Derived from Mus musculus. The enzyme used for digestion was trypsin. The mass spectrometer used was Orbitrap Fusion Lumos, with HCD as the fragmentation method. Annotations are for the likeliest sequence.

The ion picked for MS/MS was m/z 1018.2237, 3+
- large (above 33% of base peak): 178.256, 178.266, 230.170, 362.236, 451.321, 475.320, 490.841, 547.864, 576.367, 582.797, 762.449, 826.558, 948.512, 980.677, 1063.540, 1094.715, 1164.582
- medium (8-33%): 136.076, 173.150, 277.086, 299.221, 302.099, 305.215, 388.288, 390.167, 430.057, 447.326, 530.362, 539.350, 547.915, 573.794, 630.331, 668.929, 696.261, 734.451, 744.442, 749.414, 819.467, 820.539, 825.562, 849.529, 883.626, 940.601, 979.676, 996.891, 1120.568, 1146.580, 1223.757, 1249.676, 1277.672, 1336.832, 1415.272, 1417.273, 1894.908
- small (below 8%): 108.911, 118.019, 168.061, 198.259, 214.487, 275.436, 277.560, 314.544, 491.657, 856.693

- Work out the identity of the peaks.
  451.321 -> y1+ +K(tmtpro), 883.626 -> y2+ +K(tmtpro), 980.677 -> y3+ +P, 490.841 -> y3++, 1094.715 -> y4+ +N, 547.864 -> y4++, 1223.757 -> y5+ +E, 1336.832 -> y6+ +L, 668.929 -> y6++, 362.236 -> b1+ +(tmtpro)-G, 475.320 -> b2+ +I, 576.367 -> b3+ +T, 762.449 -> b4+ +W, 819.467 -> b5+ +G, 948.512 -> b6+ +E, 1063.540 -> b7+ +D, 1164.582 -> b8+ +T, 1277.672 -> b9+ +L, 539.350 -> y4-NH3++, 744.442 -> b4-H2O+, 1146.580 -> b8-H2O+, 447.326 -> a2+, 734.451 -> a4+, 1249.676 -> a9+, 996.891 -> precursor-CH4SO+++, 277.086 -> int. M(ox)E, 302.099 -> int. GED, 390.167 -> int. LM(ox)E, 530.362 -> int. PK(tmtpro), 136.076 -> Imm-Y, 305.215 -> intact tag

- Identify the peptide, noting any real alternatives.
  1. (tmtpro)-GITWGEDTLM(ox)EYLENPK(tmtpro)K(tmtpro) - 99%

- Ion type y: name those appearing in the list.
  y1, y2, y3, y4, y5 and y6.

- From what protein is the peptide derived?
  Cytochrome c, somatic (Cycs, P62897), residues 57 to 74.

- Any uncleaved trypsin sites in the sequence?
  1, namely after K17.